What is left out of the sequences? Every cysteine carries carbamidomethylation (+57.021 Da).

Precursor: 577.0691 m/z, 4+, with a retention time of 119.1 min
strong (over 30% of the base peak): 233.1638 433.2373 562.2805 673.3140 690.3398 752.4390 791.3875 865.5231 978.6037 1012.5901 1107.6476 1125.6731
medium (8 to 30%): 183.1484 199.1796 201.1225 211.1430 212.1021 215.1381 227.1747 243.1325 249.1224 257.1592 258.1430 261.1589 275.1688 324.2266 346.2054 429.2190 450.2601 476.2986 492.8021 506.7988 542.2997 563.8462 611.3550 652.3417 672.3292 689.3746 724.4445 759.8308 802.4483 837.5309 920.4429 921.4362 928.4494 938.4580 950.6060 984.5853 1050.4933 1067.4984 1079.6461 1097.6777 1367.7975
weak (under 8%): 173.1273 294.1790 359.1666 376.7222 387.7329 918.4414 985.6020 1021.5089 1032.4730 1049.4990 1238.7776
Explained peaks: 173.1273 internal IS-CO; 183.1484 internal LP-CO; 199.1796 internal LI-CO; 201.1225 internal IS; 211.1430 internal LP; 215.1381 internal IE-CO; 227.1747 internal LI; 233.1638 a2; 243.1325 internal IE; 249.1224 internal FT; 257.1592 y2-H2O; 258.1430 y2-NH3; 261.1589 b2; 275.1688 y2; 324.2266 internal LPL; 346.2054 y3; 429.2190 internal SANR; 433.2373 y4; 450.2601 b8++; 506.7988 b9++; 562.2805 y5; 672.3292 y6-H2O; 673.3140 y6-NH3; 689.3746 b6; 690.3398 y6; 791.3875 y7; 802.4483 b7; 920.4429 y8-H2O; 921.4362 y8-NH3; 938.4580 y8; 1012.5901 b9; 1067.4984 y9; 1097.6777 a10; 1125.6731 b10; 1367.7975 b12
Interpretation: FISANRLPLIIEFTQESAQK - 0.99
Modified residues: none; Calculated monoisotopic mass: 2304.2478 Da; Error: -0.2 ppm; Backbone bonds with an ion: 14 of 19; Measured neutral mass: 2304.247 Da

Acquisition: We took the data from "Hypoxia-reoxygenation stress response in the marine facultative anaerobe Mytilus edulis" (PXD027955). Source organism: Mytilus edulis. enzyme=trypsin. Instrument for these spectra: Q Exactive.